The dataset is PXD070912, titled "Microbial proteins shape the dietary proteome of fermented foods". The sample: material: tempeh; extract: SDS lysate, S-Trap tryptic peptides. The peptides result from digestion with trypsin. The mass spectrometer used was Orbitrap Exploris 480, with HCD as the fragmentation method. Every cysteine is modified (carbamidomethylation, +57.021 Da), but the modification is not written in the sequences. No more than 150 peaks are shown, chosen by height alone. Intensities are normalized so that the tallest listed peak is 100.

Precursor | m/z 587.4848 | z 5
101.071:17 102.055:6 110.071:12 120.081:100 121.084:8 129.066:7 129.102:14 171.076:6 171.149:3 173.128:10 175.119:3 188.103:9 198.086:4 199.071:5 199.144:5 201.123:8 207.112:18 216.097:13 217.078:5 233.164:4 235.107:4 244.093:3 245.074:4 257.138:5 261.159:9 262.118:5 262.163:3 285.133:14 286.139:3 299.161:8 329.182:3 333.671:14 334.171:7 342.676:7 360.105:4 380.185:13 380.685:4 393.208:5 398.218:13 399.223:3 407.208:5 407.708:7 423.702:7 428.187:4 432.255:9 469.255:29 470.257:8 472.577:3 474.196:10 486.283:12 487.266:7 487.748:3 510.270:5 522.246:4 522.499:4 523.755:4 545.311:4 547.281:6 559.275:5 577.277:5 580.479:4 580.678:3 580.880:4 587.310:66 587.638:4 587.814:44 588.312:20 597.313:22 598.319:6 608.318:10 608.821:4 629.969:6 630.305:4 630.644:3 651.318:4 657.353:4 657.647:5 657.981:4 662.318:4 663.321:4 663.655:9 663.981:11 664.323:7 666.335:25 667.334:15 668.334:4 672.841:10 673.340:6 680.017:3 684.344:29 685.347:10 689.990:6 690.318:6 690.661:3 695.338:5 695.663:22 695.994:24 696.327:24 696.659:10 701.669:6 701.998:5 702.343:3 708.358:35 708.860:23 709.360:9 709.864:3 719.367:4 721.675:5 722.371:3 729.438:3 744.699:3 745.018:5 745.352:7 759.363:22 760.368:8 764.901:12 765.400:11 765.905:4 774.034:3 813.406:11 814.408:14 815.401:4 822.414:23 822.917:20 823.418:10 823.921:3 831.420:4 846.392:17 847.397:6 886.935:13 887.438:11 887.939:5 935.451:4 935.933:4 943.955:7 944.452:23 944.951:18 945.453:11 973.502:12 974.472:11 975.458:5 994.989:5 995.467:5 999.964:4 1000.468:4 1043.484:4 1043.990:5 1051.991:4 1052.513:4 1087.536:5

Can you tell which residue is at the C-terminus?
K (lysine).

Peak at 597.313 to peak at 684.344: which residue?
The observed gap, 87.031, agrees with the residue mass of serine (S), 87.032.

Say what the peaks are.
432.255 y3; 547.281 y4; 662.318 y5; 759.363 y6; 380.185 y6^2; 846.392 y7; 423.702 y7^2; 1087.536 y9; 608.318 y10^2; 672.841 y11^2; 708.358 y12^2; 472.577 y12^3; 764.901 y13^2; 510.270 y13^3; 822.414 y14^2; 886.935 y15^2; 944.452 y16^2; 629.969 y16^3; 663.655 y17^3; 1051.991 y18^2; 701.669 y18^3; 285.133 b2; 398.218 b3; 469.255 b4; 597.313 b5; 299.161 b5^2; 684.344 b6; 342.676 b6^2; 831.420 b7; 523.755 b9^2; 129.102 y1-H2O; 664.323 y11-NH3^2; 935.451 y16-H2O^2; 935.933 y16-NH3^2; 1043.484 y18-NH3^2; 666.335 b6-H2O; 333.671 b6-H2O^2; 813.406 b7-H2O; 407.208 b7-H2O^2; 257.138 a2; 188.103 int(QS-CO); 198.086 int(QS-H2O); 207.112 int(SF-CO); 216.097 int(QS); 233.164 int(FL-CO); 235.107 int(SF); 245.074 int(N[Deamidated]E); 261.159 int(FL); 262.118 int(FN); 329.182 int(AEK); 360.105 int(N[Deamidated]ED); 101.071 imm(Q); 102.055 imm(E); 110.071 imm(H); 120.081 imm(F); 121.084 imm(F) iso1; 262.163 int(FL) iso1; 286.139 b2 iso1; 334.171 b6-H2O^2 iso1; 380.685 y6^2 iso1; 399.223 b3 iso1; 470.257 b4 iso1; 598.319 b5 iso1; 608.821 y10^2 iso1; 630.305 y16^3 iso1; 630.644 y16^3 iso2; 667.334 b6-H2O iso1; 668.334 b6-H2O iso2; 673.340 y11^2 iso1; 685.347 b6 iso1; 701.998 y18^3 iso1; 708.860 y12^2 iso1; 709.360 y12^2 iso2; 709.864 y12^2 iso3; 760.368 y6 iso1; 765.400 y13^2 iso1; 765.905 y13^2 iso2; 822.917 y14^2 iso1; 823.418 y14^2 iso2; 823.921 y14^2 iso3; 847.397 y7 iso1; 887.438 y15^2 iso1; 887.939 y15^2 iso2; 944.951 y16^2 iso1; 945.453 y16^2 iso2; 1043.990 y18-NH3^2 iso1

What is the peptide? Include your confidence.
HFLAQSFNTN[Deamidated]EDIAEKLQSPDDERK [probable]

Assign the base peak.
It is imm(F) at m/z 120.081: the immonium ion of phenylalanine.

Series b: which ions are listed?
b2, b3, b4, b5, b6, b7 and b9.

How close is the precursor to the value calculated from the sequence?
Error +1.3 ppm vs. calculated m/z 587.4841.

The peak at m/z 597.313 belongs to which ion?
Ion b5 is the peak at m/z 597.313: the first 5 residues (HFLAQ), charge 1+.